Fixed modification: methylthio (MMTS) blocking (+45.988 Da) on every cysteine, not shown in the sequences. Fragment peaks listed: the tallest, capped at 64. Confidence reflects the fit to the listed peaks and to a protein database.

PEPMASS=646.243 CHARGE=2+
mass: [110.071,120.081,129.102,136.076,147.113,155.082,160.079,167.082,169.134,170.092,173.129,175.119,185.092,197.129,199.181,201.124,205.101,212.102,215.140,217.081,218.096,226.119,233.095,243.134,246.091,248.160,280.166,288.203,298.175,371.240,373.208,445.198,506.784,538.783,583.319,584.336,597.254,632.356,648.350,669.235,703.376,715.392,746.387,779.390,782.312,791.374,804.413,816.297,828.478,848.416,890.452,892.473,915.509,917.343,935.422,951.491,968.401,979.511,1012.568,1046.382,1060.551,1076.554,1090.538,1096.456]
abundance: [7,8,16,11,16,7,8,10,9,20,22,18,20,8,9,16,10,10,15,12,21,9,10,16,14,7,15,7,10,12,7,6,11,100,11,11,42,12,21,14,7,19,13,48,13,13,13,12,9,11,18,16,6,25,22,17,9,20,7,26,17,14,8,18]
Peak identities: {"imm(F)": 120.081, "y1": 175.119, "a2": 218.096, "b2": 246.091, "y5": 669.235, "y6": 816.297, "y7": 917.343, "y8": 1046.382}
Peptide call: NMETFCEESR
ID confidence: highly likely
Modified residues: only the fixed ones
Formula: C50H78N14O20S3
Matched intensity: 14%
Bonds covered: 5 of 9
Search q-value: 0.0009
Order not shown by the fragments: N1-M2, C6-S9

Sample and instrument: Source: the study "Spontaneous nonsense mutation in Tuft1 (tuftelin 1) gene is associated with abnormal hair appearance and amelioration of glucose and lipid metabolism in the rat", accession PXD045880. Biological source: Rattus norvegicus. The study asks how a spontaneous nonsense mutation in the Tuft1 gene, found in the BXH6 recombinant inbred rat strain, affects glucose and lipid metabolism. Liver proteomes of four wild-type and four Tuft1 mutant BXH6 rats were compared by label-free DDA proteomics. The sample: strain: BXH6 recombinant inbred; material: liver; genotype: wild type. The proteins were cleaved with trypsin. MS/MS on Orbitrap Exploris 480, fragmentation by HCD.